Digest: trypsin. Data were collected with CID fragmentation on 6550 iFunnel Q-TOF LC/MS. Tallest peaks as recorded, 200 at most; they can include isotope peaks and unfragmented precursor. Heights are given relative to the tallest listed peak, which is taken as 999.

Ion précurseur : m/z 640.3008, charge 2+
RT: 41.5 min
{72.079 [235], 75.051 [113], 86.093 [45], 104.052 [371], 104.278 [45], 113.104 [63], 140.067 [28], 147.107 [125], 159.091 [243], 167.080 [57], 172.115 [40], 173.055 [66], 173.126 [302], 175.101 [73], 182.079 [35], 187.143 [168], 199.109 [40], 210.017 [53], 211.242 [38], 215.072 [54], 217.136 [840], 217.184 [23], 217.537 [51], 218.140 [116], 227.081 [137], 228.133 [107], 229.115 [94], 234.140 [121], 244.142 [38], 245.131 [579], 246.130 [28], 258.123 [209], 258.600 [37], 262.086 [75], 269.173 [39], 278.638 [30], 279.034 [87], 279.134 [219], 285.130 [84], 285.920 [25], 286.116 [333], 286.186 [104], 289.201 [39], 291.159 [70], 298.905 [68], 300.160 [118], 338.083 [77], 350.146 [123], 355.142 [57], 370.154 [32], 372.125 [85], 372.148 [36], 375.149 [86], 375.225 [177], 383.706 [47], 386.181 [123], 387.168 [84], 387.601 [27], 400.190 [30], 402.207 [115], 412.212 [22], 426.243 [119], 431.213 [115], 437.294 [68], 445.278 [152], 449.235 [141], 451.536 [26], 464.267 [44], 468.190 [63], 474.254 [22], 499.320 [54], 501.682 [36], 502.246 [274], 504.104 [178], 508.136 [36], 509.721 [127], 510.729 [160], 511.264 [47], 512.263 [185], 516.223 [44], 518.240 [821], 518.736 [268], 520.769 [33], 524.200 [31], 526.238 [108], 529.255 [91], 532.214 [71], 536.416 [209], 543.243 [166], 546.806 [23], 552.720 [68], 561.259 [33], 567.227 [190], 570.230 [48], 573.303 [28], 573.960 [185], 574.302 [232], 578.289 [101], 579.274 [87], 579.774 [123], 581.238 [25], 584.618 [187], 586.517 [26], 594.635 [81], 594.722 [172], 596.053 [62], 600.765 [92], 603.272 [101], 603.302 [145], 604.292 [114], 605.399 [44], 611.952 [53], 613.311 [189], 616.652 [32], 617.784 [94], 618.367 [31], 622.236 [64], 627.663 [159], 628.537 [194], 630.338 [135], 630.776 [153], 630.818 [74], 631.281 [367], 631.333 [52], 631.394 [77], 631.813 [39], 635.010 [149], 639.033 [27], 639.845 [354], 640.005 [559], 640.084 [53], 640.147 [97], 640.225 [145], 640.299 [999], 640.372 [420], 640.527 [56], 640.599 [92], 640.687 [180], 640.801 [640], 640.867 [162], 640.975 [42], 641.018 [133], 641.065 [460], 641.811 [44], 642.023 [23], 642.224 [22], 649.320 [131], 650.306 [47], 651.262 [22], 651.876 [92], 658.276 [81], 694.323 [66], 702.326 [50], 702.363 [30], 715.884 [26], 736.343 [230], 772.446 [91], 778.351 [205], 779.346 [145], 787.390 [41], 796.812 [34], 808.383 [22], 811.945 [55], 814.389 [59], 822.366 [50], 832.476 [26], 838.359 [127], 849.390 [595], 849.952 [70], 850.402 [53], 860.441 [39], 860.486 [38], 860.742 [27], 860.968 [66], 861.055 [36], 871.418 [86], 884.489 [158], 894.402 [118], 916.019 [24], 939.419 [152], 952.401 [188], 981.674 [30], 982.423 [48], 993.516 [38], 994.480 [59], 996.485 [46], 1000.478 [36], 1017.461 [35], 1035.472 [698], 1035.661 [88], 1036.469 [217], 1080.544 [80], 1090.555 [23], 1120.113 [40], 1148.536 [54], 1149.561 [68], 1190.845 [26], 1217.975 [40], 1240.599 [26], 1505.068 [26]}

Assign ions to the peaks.
immonium L/I = 86.09; immonium M = 104.05; immonium W = 159.09; a2 = 217.14; a2 isotope = 218.14; y2 = 234.14; b2 = 245.13; internal WAE = 387.17; b3 = 431.21; y5 = 449.24; a4 = 474.25; b4 = 502.25; y10-NH3++ = 509.72; y10++ = 518.24; y6-NH3 = 561.26; y6 = 578.29; b5 = 631.28; precursor++ = 640.30; y7 = 649.32; b6 = 702.33; y8 = 778.35; y9 = 849.39; y10-H2O = 1017.46; y10 = 1035.47; y10 isotope = 1036.47; y11 = 1148.54

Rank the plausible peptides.
MLWAEAEGTGSK
Confidence: 0.99